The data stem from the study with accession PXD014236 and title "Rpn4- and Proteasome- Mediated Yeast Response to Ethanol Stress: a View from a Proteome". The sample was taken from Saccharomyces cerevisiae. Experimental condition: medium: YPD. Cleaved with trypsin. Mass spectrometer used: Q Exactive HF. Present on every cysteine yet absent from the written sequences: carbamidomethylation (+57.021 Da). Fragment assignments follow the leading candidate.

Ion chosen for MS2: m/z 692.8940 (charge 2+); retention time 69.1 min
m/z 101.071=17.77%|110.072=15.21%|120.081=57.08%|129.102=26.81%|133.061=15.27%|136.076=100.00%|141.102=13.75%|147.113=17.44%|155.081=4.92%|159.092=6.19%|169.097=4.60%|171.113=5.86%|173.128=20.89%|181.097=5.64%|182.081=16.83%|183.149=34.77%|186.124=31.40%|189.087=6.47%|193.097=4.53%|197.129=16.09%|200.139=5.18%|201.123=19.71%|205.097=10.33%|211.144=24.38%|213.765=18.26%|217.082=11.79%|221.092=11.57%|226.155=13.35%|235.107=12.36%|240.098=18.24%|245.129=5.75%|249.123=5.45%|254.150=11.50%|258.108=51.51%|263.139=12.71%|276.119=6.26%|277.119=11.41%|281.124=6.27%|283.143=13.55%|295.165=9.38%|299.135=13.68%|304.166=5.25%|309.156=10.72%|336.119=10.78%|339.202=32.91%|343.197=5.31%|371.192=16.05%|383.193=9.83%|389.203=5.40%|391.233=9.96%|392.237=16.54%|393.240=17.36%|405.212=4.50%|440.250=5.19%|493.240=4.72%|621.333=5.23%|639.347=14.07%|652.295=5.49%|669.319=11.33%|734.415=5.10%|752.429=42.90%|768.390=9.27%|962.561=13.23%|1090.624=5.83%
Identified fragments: y1 +Y 182.08; y2 +I 295.17; b2 +KP 226.16; b6 639.35; b7 +I 752.43; b9 +PI 962.56; b10 +Q 1090.62; y3-H2O 405.21; b6-H2O 621.33; b7-H2O 734.42; int(PIQ) 339.20; int(QTI) 343.20; int(PQTI) 440.25; immonium Q 101.07; immonium Y 136.08
Match: KPSPQTIPIQIY
Match probability: 0.99
PTMs: none; Chemical formula: C65H105N15O18; Precursor error: -2.0 ppm; Intensity explained: 30%; Bond coverage: 6 of 11; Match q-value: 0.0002; Organism: Saccharomyces cerevisiae; Peptide ends: one end was not made by the enzyme; Residues whose order the peaks leave open: K1-P2, S3-T6, P8-I9